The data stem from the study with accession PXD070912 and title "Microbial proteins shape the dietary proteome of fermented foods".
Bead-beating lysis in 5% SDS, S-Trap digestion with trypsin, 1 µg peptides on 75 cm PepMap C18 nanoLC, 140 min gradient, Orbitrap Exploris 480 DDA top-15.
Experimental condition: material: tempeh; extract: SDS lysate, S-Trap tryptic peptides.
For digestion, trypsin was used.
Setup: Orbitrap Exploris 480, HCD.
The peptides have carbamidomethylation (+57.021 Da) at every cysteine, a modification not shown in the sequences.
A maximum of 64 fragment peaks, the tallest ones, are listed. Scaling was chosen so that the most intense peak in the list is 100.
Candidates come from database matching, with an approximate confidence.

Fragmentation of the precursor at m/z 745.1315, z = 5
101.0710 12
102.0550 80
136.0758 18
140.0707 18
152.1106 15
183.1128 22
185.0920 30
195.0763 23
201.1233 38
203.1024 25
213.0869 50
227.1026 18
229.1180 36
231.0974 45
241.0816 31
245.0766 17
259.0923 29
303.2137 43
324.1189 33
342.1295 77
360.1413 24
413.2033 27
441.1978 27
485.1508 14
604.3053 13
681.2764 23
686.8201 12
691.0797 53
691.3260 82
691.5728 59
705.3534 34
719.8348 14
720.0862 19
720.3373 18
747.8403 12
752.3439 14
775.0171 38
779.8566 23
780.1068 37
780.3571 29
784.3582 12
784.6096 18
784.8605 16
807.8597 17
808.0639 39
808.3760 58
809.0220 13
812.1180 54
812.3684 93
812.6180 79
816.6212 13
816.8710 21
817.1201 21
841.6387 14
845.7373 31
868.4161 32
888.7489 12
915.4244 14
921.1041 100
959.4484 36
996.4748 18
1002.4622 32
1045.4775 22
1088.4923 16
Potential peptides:
- ETEVEEEDPELVTCKHQCQQQQQYTEGDKR: confident
Monoisotopic mass: 3720.6268 Da
Mass error: -1.5 ppm
Matched intensity: 40%
Bonds covered: 15 of 29
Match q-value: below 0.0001
Neutral mass: 3720.621 Da
Fragment annotation: 101.0710 Imm-Q | 102.0550 a1 | 136.0758 Imm-Y | 152.1106 y2^2 | 203.1024 a2 | 213.0869 b2-H2O | 231.0974 b2 | 303.2137 y2 | 342.1295 b3-H2O | 360.1413 b3 | 441.1978 b4-H2O | 604.3053 y5 | 705.3534 y6 | 775.0171 y18^3 | 845.7373 y20^3 | 868.4161 y7 | 888.7489 y21^3 | 921.1041 y22^3 | 959.4484 y23^3 | 996.4748 y8 | 1002.4622 y24^3 | 1045.4775 y25^3 | 1088.4923 y26^3